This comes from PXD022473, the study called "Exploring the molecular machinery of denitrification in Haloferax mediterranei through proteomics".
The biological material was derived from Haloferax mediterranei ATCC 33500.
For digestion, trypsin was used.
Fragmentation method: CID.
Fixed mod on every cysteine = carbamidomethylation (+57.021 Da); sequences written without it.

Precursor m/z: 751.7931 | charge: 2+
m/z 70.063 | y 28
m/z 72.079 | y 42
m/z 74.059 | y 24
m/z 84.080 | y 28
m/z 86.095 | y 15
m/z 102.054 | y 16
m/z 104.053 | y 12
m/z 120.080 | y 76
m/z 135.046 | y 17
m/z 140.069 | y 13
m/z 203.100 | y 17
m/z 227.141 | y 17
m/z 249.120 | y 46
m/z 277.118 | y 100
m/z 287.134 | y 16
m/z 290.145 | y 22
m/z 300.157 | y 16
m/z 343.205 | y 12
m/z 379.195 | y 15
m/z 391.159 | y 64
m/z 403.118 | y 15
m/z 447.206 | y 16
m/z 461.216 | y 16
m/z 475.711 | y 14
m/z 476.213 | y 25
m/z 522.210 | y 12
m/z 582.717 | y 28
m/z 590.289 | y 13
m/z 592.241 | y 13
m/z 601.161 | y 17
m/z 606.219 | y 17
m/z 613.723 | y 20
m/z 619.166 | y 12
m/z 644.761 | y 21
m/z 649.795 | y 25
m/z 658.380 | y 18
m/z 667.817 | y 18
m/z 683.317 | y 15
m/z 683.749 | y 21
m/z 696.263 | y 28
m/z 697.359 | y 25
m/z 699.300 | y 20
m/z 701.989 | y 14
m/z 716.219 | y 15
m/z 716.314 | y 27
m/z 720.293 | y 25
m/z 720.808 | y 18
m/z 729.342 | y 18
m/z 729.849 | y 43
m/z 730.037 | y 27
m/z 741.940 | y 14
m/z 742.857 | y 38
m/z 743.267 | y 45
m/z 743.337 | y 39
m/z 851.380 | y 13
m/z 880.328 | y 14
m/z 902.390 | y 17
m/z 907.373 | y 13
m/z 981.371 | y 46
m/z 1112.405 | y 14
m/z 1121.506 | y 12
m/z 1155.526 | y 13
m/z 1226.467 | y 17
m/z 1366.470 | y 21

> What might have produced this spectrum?
FENMTCEDWDR (99%)

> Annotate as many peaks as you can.
74.059 [imm T] | 102.054 [imm E] | 104.053 [imm M] | 120.080 [imm F] | 249.120 [a2] | 277.118 [b2] | 290.145 [y2] | 391.159 [b3] | 522.210 [b4] | 606.219 [b5-NH3] | 613.723 [y9 2+] | 720.293 [y5] | 743.267 [parent-NH3 2+] | 880.328 [y6] | 981.371 [y7] | 1112.405 [y8] | 1226.467 [y9]